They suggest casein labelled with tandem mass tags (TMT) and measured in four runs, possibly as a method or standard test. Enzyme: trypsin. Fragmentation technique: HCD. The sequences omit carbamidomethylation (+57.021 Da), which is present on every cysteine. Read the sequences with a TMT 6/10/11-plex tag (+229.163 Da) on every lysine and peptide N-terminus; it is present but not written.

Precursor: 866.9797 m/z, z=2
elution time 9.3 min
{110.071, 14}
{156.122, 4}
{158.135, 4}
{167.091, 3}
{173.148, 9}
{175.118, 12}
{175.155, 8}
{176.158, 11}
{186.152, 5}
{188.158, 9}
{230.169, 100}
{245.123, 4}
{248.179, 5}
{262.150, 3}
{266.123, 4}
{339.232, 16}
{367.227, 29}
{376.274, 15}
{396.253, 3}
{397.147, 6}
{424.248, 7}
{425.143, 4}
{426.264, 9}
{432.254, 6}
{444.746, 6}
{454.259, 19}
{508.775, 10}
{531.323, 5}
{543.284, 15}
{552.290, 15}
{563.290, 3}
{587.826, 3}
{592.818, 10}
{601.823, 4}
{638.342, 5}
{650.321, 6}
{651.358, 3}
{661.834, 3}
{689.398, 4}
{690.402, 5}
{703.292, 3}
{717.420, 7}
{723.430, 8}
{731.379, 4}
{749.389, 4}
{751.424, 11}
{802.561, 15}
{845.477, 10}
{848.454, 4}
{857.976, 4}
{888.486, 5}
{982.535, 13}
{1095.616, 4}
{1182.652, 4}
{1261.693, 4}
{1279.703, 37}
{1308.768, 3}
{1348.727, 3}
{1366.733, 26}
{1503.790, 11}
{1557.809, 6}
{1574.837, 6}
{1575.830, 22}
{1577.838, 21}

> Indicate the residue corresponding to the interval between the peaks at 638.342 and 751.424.
A residue mass of 113.084, that of leucine or isoleucine (L/I), matches the observed gap of 113.082.

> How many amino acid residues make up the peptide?
Its length is 14 residues.

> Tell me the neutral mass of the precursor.
Multiplying (m/z − 1.00728) by 2 gives a neutral mass of 1731.945 Da.

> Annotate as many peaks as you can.
y1 +R = 175.118 | y2 +S = 262.150 | y4 +AV = 432.254 | y5 +V = 531.323 | y7 +SV = 717.420 | y8 +Q = 845.477 | y9 +H = 982.535 | y10 +I = 1095.616 | y11 +S = 1182.652 | y12 +P = 1279.703 | y13 +S = 1366.733 | b1 +H = 367.227 | b2 +S = 454.259 | b4 +PS = 638.342 | b5 +I = 751.424 | b6 +H = 888.486 | b7++ +Q = 508.775 | b8++ +S = 552.290 | b9++ +V = 601.823 | b10++ +V = 651.358 | y2-NH3 = 245.123 | y12-H2O = 1261.693 | y13-H2O = 1348.727 | b8-H2O++ = 543.284 | b9-H2O++ = 592.818 | a1 = 339.232 | a2 = 426.264 | a5 = 723.430 | prec-H2O++ = 857.976 | int HQ = 266.123 | int PSIHQ = 563.290 | int PSIHQS = 650.321 | imm(H) = 110.071 | cleaved tag = 230.169

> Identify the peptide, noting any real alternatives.
HSPSIHQSVVAVSR
Certainty: 0.99

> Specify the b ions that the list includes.
b1, b2, b4, b5, b6, b7, b8, b9 and b10.

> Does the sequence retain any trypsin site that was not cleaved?
No site was missed.